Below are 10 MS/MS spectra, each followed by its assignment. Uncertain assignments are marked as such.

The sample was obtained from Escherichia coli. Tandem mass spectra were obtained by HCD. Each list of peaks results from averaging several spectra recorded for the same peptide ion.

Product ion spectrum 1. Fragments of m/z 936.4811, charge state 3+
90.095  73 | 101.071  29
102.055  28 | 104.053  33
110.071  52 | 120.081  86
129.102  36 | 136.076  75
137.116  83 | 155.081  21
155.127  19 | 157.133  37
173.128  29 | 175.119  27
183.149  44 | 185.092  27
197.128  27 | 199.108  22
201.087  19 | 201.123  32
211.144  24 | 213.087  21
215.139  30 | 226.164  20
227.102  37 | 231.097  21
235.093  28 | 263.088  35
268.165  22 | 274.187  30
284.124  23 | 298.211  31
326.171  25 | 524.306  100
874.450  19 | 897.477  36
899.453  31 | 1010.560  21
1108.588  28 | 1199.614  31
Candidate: GK[+8.0142]FMQEAVPEGTGAMAAIIGLDDASIAK[+8.0142]
Confidence: toss-up, 60%
Explained peaks:
immonium F 120.081
y1-H2O+ 137.116
y9+ 897.477
immonium M 104.053
b8+ 899.453
immonium Q 101.071
immonium E 102.055
y10+ 1010.560
y2+ 226.164
y1+ 155.127

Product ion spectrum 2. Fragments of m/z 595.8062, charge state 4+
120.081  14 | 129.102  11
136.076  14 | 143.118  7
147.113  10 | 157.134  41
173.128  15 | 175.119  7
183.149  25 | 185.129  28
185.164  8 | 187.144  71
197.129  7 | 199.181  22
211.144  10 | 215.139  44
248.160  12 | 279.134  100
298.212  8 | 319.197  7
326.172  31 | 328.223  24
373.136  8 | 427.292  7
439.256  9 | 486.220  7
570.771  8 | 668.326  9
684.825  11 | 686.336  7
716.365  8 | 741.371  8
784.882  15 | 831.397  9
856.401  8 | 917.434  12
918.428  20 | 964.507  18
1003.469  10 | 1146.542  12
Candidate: ALLAGQ[+0.9840]SGISLIDHFDTSAYATK
Confidence: near certain, 99%
Organism: Escherichia coli
Explained peaks:
a2+ 157.134
b2+ 185.129
y14++ 784.882
immonium Y 136.076
immonium F 120.081
y2+ 248.160
y1-H2O+ 129.102
y12++ 684.825
y1+ 147.113
y9+ 1003.469
y7+ 741.371
b3+ 298.212
y8+ 856.401
y10++ 570.771
y3+ 319.197
ISLI internal 427.292

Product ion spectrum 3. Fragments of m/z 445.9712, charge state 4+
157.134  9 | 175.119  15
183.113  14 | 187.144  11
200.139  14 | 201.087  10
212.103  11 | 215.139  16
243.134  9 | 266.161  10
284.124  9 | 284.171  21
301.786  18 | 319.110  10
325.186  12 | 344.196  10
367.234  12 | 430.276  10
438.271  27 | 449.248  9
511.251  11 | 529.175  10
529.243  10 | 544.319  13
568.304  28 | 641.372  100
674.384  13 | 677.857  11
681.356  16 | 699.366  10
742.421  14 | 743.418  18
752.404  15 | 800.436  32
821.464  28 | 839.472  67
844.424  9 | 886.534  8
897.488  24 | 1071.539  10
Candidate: QVAET[+79.9663]IGYPTPNLAAR
Confidence: toss-up, 60%
Next best: QVAETIGY[+79.9663]PTPNLAAR [long shot, 35%]
Organism: Escherichia coli
Explained peaks for the leading candidate:
y6+ 641.372
y8+ 839.472
y8-H2O+ 821.464
b7-H3PO4+ 681.356
y1+ 175.119
y7+ 742.421
a2+ 200.139
y5+ 544.319
PNL internal 325.186
b5-H3PO4+ 511.251
PN internal 212.103
y4+ 430.276
AE internal 201.087
b8-H3PO4+ 844.424

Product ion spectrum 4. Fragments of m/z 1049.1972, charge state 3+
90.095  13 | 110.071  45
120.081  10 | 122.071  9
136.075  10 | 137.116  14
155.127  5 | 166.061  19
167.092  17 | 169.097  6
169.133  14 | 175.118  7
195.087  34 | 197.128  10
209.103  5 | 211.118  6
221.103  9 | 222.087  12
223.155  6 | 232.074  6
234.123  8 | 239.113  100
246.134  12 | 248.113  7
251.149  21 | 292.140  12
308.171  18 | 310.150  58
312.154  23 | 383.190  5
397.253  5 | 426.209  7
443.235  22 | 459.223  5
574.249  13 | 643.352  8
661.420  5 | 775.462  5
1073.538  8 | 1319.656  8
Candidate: THAPVDFDTAVASTITSHDAGYINK[+8.0142]QLEK[+8.0142]
Confidence: toss-up, 60%
Explained peaks:
b2+ 239.113
b3+ 310.150
immonium H 110.071
PVD internal 312.154
PV-CO internal 169.133
y1-H2O+ 137.116
PVDFD internal 574.249
b3-H2O+ 292.140
immonium Y 136.075
PV internal 197.128
immonium F 120.081
b2-H2O+ 221.103
AP internal 169.097
a2+ 211.118
y6+ 775.462
y5+ 661.420
y1+ 155.127
PVDF internal 459.223
y3+ 397.253
APVD internal 383.190
HA internal 209.103

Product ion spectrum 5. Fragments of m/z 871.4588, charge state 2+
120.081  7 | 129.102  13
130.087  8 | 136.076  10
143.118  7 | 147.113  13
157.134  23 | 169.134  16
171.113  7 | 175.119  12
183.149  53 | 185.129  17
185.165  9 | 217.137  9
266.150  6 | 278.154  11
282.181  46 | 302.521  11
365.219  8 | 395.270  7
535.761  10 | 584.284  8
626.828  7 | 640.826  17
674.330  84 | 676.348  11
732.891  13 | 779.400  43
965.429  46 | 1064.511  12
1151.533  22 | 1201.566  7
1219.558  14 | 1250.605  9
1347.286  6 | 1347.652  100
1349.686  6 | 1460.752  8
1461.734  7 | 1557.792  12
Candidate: ALPLPVSVPSHC[+57.0215]ALMK and a sodium ion in place of a proton (+21.982 Da), position not fixed by the fragments
Confidence: very likely, 90%
Organism: Escherichia coli
Explained peaks:
y12+ 1347.652
y12++ 674.330
b3+ 282.181
y8+ 965.429
y14++ 779.400
a2+ 157.134
y10+ 1151.533
b2+ 185.129
y14+ 1557.792
y11+ 1250.605
b4+ 395.270

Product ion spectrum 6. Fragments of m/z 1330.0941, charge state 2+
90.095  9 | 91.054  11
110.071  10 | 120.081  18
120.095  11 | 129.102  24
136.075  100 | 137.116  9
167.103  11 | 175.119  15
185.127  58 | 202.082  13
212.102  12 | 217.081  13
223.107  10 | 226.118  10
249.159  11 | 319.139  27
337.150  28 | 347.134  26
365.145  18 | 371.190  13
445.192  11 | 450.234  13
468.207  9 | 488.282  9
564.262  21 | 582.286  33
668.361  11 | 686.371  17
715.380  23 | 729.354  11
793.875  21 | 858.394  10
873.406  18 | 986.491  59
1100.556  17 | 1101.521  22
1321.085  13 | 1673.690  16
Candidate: GGSYIYSSEEGFR[+10.0083]DDIGSFPNGER[+10.0083]
Confidence: very likely, 90%
Organism: Escherichia coli
Explained peaks:
immonium Y 136.075
y9+ 986.491
y1+ 185.127
y5+ 582.286
a4+ 337.150
b4-H2O+ 347.134
y10+ 1101.521
y14++ 793.875
b4+ 365.145
y8+ 873.406
immonium F 120.081
b15+ 1673.690
b3+ 202.082
y3+ 371.190
prec-H2O++ 1321.085
SE internal 217.081
PN internal 212.102
y6+ 729.354
y15++ 858.394
y4-NH3+ 468.207

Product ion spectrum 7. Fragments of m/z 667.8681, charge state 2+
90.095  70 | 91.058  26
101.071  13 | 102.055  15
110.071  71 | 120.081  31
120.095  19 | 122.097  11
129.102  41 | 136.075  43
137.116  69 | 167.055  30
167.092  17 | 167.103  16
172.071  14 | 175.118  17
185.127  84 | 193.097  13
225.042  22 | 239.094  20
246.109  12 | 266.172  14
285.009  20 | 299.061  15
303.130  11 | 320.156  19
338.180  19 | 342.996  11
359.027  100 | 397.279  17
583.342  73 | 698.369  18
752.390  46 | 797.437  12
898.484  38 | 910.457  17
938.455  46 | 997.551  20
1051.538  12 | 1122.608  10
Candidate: GNR[+10.0083]VTVDGEIVR[+10.0083]
Confidence: near certain, 99%
Organism: Escherichia coli
Explained peaks:
y1+ 185.127
y5+ 583.342
b9+ 938.455
b7+ 752.390
y8+ 898.484
y9+ 997.551
b3+ 338.180
y6+ 698.369
y3+ 397.279
a9+ 910.457
immonium E 102.055
b2+ 172.071
y7+ 797.437
b10+ 1051.538

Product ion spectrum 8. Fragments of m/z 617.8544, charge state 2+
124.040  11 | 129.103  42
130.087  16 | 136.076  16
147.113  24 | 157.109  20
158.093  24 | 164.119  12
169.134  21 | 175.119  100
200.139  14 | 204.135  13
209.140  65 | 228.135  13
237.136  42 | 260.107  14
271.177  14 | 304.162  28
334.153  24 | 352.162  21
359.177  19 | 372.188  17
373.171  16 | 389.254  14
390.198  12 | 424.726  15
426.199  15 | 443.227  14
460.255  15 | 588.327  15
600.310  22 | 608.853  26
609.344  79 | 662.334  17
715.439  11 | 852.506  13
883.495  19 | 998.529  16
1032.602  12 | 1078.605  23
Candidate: RPEHASLGVLR
Confidence: near certain, 99%
Organism: Escherichia coli
Explained peaks:
y1+ 175.119
prec-NH3++ 609.344
b2-NH3+ 237.136
prec-H2O++ 608.853
y1-NH3+ 158.093
y10+ 1078.605
y1-H2O+ 157.109
b8++ 424.726
y2-NH3+ 271.177
y8+ 852.506
y7+ 715.439

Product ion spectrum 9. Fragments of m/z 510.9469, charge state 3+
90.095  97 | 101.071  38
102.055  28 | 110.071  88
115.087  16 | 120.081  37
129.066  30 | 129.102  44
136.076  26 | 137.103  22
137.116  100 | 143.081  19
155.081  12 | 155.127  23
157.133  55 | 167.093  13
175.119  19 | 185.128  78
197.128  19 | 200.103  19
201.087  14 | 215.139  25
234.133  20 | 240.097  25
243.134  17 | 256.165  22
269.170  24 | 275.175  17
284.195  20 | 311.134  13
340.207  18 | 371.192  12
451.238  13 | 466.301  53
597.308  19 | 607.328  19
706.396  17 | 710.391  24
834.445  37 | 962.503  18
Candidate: LAAALEQGSSHPLAR[+10.0083]
Confidence: very likely, 90%
Organism: Escherichia coli
Explained peaks:
immonium H 110.071
b2+ 185.128
a2+ 157.133
y4+ 466.301
immonium Q 101.071
y8+ 834.445
immonium E 102.055
b3+ 256.165
y9+ 962.503
LEQ internal 371.192

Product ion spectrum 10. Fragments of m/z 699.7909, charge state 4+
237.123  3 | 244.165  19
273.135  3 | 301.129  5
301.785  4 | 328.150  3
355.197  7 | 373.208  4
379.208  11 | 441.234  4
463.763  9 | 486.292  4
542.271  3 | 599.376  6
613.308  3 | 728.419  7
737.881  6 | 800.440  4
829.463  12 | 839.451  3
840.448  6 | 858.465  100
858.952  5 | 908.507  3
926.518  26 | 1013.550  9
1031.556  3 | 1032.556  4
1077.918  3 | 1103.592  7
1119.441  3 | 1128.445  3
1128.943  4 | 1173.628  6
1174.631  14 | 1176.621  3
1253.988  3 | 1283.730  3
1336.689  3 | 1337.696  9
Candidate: SPDQY[+79.9663]GDNCEVCGATYSPTELIEPK
Confidence: toss-up, 45%
Next best: S[+79.9663]PDQYGDNCEVCGATYSPTELIEPK [long shot, 30%]; SPDQYGDNCEVCGAT[+79.9663]YSPTELIEPK [long shot, 10%]
Organism: Escherichia coli
Explained peaks for the leading candidate:
y8+ 926.518
y2+ 244.165
y7+ 829.463
y8++ 463.763
y9+ 1013.550
y6+ 728.419
y3-H2O+ 355.197
y5+ 599.376
PTEL internal 441.234
y4+ 486.292
y3+ 373.208
PTE internal 328.150
y10+ 1176.621
y8-H2O+ 908.507